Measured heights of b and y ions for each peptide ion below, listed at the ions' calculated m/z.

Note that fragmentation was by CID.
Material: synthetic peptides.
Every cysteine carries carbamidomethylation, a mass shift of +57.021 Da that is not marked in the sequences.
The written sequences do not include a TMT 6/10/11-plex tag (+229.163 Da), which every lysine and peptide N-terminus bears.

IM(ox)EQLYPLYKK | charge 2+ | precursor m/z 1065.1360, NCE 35
<pre>
733.534[22.2] y2
747.391[11.1] b4
860.475[22.2] b5
877.502[22.2] b10²⁺
896.597[11.1] y3
1023.538[44.4] b6
1106.734[100.0] y5
1269.797[44.4] y6
1382.881[11.1] y7
1510.940[11.1] y8
</pre>

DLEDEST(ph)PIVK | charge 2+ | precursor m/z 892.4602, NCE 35
<pre>
345.197[4.0] b1
376.276[24.0] y1
458.281[3.0] b2
475.344[8.0] y2
477.267[1.0] y6²⁺
541.788[1.0] y7²⁺
587.324[6.0] b3
588.428[4.0] y3
685.481[100.0] y4
702.351[24.0] b4
720.365[2.0] y10²⁺
831.393[17.0] b5
866.495[1.0] y5
918.425[3.0] b6
953.527[4.0] y6
1082.570[3.0] y7
1099.439[3.0] b7
1197.597[3.0] y8
1309.576[4.0] b9
1326.639[1.0] y9
1408.645[10.0] b10
1439.723[2.0] y10
</pre>

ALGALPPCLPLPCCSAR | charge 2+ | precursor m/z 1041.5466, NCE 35
<pre>
301.207[2.0] b1
414.291[6.0] b2
471.313[18.0] b3
542.350[38.0] b4
655.434[51.0] b5
714.333[10.0] y12²⁺
750.302[12.0] y6
752.487[2.0] b6
849.540[2.0] b7
863.386[4.0] y7
960.439[16.0] y8
1009.570[66.0] b8
1073.523[5.0] y9
1122.654[5.0] b9
1219.707[1.0] b10
1233.554[2.0] y10
1330.606[8.0] y11
1332.791[4.0] b11
1427.659[100.0] y12
1429.844[5.0] b12
1540.743[7.0] y13
1611.780[2.0] y14
1668.802[5.0] y15
1781.886[2.0] y16
1907.974[2.0] b16
</pre>